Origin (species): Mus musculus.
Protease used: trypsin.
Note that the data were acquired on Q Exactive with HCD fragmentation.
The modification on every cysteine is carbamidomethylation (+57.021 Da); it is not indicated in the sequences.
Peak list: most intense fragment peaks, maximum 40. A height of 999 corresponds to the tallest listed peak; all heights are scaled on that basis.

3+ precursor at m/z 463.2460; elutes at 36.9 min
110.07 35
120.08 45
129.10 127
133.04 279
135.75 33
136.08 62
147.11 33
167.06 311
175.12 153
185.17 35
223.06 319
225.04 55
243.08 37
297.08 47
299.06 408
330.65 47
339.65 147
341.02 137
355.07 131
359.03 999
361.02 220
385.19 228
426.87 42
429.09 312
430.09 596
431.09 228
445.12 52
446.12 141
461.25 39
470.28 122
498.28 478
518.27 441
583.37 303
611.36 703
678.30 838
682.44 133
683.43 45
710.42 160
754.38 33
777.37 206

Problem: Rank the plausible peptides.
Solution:
1. RGNGLLVCGTNAR	99%

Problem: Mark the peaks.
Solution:
ion	m/z
y6	678.30
b6	611.36
b5	498.28
y5	518.27
a6	583.37
imm C(cam)	133.04
b4	385.19
y7	777.37
b7	710.42
y1	175.12
y6^2	339.65
a7	682.44
a5	470.28
y6-H2O^2	330.65
y4	461.25

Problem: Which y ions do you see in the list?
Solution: y1, y4, y5, y6 and y7.

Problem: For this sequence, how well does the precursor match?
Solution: +0.8 ppm, based on a calculated m/z of 463.2456.